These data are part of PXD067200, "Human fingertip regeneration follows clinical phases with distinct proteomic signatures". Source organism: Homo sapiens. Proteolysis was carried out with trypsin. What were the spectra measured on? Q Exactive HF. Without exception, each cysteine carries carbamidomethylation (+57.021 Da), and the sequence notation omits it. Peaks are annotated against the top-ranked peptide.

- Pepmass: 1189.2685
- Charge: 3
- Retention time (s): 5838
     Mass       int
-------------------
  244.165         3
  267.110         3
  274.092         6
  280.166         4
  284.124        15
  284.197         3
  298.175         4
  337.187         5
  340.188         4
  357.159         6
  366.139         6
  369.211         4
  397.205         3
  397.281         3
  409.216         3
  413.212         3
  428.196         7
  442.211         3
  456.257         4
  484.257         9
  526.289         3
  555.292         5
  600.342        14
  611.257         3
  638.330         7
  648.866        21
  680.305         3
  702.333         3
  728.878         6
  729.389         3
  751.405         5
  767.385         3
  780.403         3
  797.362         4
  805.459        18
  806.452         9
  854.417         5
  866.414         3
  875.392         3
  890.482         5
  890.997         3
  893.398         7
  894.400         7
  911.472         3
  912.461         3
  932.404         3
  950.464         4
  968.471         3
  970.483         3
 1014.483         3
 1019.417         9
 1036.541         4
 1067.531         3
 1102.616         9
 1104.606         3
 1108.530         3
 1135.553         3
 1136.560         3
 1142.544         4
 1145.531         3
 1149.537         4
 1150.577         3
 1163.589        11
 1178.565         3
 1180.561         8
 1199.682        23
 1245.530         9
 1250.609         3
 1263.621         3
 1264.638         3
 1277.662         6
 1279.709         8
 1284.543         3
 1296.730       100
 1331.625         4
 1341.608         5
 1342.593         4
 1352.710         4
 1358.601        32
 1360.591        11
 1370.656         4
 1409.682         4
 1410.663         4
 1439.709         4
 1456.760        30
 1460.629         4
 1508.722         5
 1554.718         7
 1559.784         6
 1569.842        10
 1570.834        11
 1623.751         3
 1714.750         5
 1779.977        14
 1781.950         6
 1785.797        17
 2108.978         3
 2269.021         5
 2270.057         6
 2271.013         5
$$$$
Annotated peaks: {"805.459": "y7", "1102.616": "y10 +PSI", "1199.682": "y11 +P", "600.342": "y11++", "1296.730": "y12 +P", "648.866": "y12++", "1456.760": "y13 +C", "728.878": "y13++", "1569.842": "y14 +I", "1779.977": "y16 +PI", "890.482": "y16++", "680.305": "b11++", "2270.057": "b19", "1135.553": "b19++", "1279.709": "y12-NH3", "1439.709": "y13-NH3", "1341.608": "b11-H2O", "1342.593": "b11-NH3", "280.166": "internal-PSI-H2O", "298.175": "internal-PSI", "340.188": "internal-PEL", "357.159": "internal-PVC", "428.196": "internal-PVCA", "442.211": "internal-CAPI", "484.257": "internal-PIIC", "638.330": "internal-PVCAPI", "1570.834": "y14 M+1"}
Possible sequences:
- CTEEGK[Trimethyl]WSPELPVCAPIICPPPSIPTFATLR	very low, 35%
Precursor neutral mass: 3564.784 Da